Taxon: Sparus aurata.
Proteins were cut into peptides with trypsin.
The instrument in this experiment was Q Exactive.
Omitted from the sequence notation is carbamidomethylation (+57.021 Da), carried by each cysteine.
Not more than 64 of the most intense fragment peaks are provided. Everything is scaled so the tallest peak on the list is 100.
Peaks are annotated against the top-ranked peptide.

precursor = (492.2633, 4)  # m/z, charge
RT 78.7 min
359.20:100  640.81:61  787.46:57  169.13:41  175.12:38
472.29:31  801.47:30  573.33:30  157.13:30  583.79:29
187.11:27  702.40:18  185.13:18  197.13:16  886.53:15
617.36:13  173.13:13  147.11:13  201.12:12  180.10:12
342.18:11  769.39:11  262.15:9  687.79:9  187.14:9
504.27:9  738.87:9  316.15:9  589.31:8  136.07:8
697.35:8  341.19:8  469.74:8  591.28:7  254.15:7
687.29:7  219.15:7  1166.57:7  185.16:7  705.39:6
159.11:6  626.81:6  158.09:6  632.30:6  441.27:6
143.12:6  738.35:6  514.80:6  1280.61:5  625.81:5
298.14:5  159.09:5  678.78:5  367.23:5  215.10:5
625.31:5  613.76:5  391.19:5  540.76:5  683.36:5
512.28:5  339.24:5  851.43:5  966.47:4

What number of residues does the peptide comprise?
It contains 17 residues.

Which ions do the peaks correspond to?
175.12 = y1, 262.15 = y2, 359.20 = y3, 180.10 = y3^2, 472.29 = y4, 573.33 = y5, 201.12 = b2, 316.15 = b3, 851.43 = b7, 469.74 = b8^2, 1166.57 = b10, 583.79 = b10^2, 1280.61 = b11, 640.81 = b11^2, 697.35 = b12^2, 158.09 = y1-NH3, 341.19 = y3-H2O, 342.18 = y3-NH3, 298.14 = b3-H2O, 632.30 = b11-NH3^2, 738.87 = b13-H2O^2, 173.13 = a2

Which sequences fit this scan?
VTDLHRESIDNLTIPSR (99%)

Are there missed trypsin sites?
1 found, after R6.